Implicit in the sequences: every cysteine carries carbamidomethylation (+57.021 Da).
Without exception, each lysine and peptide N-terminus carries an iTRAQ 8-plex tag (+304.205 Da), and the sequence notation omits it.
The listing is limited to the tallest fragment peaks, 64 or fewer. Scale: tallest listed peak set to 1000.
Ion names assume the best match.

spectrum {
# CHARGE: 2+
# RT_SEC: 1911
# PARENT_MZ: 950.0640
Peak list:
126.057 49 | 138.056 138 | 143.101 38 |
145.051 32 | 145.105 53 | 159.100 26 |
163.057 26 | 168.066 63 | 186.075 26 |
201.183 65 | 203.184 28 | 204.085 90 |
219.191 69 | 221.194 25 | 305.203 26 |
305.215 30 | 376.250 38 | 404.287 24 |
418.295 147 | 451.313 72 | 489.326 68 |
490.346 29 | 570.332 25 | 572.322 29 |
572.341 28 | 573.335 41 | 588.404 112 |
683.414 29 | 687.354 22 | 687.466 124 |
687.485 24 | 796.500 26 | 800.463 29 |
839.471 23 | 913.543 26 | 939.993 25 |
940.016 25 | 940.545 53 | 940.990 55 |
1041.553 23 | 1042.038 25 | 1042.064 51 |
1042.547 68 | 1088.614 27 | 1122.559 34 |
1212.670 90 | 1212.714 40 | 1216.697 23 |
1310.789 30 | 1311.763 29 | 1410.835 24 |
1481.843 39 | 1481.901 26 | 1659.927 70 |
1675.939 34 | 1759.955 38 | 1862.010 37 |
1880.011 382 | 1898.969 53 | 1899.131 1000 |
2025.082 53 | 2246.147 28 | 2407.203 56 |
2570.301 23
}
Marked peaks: 451.313 -> y1, 800.463 -> y4, 913.543 -> y5, 1212.670 -> y8, 1311.763 -> y9, 1410.835 -> y10, 1481.843 -> y11, 418.295 -> b1, 489.326 -> b2, 588.404 -> b3, 687.466 -> b4, 1899.131 -> parent, 305.215 -> cleaved tag
Plausible peptides:
* IAVVPN[+0.9840]SLTFTK (confidence 0.90)
Modifications: deamidation on N6
Chemical formula: C74[13C]14H147N19[15N]2O24
Calculated mass: 1898.1338 Da
Matched intensity: 43%
Bonds covered: 7 of 11
Protein: Subtilisin-like protease (Ahy_B04g073487, A0A444ZQI7)

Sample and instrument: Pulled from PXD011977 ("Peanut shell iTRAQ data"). The specimen is from Arachis hypogaea. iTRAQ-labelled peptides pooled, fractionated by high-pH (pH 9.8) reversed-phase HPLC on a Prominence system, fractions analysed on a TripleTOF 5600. Sample conditions: run type: fraction series; material: shell; extract: high-pH reversed-phase peptide fraction; itraq channels: mixed treatment conditions. Enzyme: trypsin. Spectra were acquired on TripleTOF 5600.